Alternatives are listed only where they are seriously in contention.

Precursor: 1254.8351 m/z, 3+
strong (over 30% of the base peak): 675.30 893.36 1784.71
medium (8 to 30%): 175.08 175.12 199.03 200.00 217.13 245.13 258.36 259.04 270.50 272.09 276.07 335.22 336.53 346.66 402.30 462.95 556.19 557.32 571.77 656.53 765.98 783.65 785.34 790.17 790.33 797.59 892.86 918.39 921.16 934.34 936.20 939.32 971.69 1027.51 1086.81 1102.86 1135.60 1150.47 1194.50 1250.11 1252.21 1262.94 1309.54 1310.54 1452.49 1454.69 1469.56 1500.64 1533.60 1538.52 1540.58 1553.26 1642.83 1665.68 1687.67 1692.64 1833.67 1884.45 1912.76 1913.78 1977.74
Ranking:
1. DC[Carbamidomethyl]SDEAQC[Carbamidomethyl]GYHGASPTLGAPFAC[Carbamidomethyl]DFEQDPC[Carbamidomethyl]GWR with an M+1 precursor - strong, 90%
Modifications: carbamidomethylation on C2, carbamidomethylation on C8, carbamidomethylation on C23 and carbamidomethylation on C30 | Monoisotopic mass: 3760.4712 Da | Intensity explained: 55% | Bonds covered: 13 of 32 | From protein: Apical endosomal glycoprotein (MAMDC4, Q6UXC1) | Species: Homo sapiens
Fragment ions: 175.12 -> y1+ +R, 675.30 -> y5+, 790.33 -> y6+ +D, 918.39 -> y7+ +Q, 1194.50 -> y9+ +FE, 1309.54 -> y10+ +D, 1469.56 -> y11+ +C[Carbamidomethyl], 1540.58 -> y12+ +A, 1687.67 -> y13+ +F, 1784.71 -> y14+ +P, 892.86 -> y14++, 1912.76 -> y16+ +GA, 276.07 -> b2+ +DC[Carbamidomethyl], 1538.52 -> b14+, 1977.74 -> b19+, 1692.64 -> b31-NH3++, 217.13 -> internal PF-CO, 245.13 -> internal PF, 893.36 -> y14++ iso1, 1310.54 -> y10+ iso1, 1913.78 -> y16+ iso1

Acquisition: Sample: Homo sapiens. The sample: clinical group: histologically normal; time: fetal; material: gut; extract: basic reversed-phase peptide fractionation; method: basic reversed-phase fractionation, LTQ Orbitrap Elite; fraction: 09. The peptides result from digestion with trypsin. Tandem mass spectra were obtained by HCD.